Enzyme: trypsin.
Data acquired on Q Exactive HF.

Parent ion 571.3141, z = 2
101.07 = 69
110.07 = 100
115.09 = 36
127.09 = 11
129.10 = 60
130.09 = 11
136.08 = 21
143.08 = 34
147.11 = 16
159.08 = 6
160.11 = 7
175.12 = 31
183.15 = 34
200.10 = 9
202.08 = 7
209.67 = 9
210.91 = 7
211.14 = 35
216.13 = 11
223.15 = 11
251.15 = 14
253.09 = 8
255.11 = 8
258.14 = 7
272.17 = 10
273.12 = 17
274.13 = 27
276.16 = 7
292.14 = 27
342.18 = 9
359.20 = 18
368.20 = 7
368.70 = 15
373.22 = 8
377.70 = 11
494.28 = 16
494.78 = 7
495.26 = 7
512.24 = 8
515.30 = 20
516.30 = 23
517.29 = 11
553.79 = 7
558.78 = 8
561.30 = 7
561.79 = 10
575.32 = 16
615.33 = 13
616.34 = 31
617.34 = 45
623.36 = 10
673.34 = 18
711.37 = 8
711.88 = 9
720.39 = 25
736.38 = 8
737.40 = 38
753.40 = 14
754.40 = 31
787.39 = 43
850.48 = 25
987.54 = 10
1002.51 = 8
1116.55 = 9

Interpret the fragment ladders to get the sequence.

Given a precursor m/z of 571.3141 and a charge of 2+, the neutral mass equals 1140.614 Da.

Here is the y series, read from the C-terminus and starting from water plus a proton (19.018):
y1 175.12: +156.10 = R
y2 272.17: +97.05 = P
y3 373.22: +101.05 = T
y5 623.36: +250.14 = a gap that could be H + L/I
y6 737.40: +114.04 = N
y7 850.48: +113.08 = L/I
y8 987.54: +137.06 = H
Difference between MH+ and the last y ion: 154.08 = a gap that could be G + P

Partial sequence: [154.08 Da]HLN[250.14 Da]TPR. I and L are not distinguished.

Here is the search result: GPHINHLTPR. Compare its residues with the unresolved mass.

154.08 Da is GP, whose residues add up to 154.074.
250.14 Da is HL, whose residues add up to 250.143.
The whole peptide comes to 1140.615 Da, against 1140.614 measured.

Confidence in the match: 99%
Matched peaks: 110.07 = immonium H, 127.09 = a2, 175.12 = y1, 272.17 = y2, 274.13 = b3-H2O, 292.14 = b3, 373.22 = y3, 494.28 = y8++, 623.36 = y5, 737.40 = y6, 850.48 = y7, 987.54 = y8